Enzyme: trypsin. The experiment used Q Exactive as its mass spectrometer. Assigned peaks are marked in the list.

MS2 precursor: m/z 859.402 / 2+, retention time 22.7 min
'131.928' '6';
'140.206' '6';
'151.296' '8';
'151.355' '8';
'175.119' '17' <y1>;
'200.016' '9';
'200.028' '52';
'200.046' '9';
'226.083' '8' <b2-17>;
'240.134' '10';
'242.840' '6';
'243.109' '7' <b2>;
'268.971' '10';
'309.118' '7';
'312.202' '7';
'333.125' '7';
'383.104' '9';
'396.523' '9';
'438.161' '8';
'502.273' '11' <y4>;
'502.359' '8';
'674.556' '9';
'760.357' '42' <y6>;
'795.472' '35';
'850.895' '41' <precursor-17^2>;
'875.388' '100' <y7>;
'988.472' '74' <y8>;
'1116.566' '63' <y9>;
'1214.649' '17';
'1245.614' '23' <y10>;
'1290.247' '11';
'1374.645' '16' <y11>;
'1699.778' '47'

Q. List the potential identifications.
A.
1) QNTEEKIDEENNVR | 99%

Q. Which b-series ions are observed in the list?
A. b2.

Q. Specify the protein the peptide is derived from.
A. FtsK/SpoIIIE family protein (TPHV1_30172, A0A0B7GXG1, Treponema phagedenis), residues 443 to 456; it is shared, with other genes numbering 1.